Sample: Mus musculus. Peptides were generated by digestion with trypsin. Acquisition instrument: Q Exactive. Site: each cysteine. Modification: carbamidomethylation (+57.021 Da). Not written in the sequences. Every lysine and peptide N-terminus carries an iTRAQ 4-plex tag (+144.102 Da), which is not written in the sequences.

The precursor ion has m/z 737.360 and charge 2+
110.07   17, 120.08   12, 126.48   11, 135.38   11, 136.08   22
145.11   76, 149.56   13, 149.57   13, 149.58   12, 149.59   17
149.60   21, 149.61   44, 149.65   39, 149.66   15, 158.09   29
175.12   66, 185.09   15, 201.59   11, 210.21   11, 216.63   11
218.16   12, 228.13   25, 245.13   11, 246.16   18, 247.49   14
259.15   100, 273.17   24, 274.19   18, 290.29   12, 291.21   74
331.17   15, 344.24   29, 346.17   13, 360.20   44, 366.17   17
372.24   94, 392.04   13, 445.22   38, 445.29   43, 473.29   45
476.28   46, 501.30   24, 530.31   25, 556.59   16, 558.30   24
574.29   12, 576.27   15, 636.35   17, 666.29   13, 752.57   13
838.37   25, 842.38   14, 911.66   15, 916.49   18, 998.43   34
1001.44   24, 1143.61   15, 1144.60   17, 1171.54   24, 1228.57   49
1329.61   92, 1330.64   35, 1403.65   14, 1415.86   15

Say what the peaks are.
175.12 [y1], 476.28 [y4], 838.37 [y7], 1001.44 [y8], 1171.54 [y10], 1228.57 [y11], 246.16 [b1], 360.20 [b3], 473.29 [b4], 636.35 [b5], 998.43 [b8], 158.09 [y1-NH3], 245.13 [y2-NH3], 346.17 [y3-NH3], 574.29 [y5-NH3], 218.16 [a1], 445.29 [a4], 228.13 [internal GGL], 136.08 [imm Y], 145.11 [cleaved tag]

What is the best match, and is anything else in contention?
TGGLYSCDITSR, near certain

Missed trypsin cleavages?
Missed cleavages: none.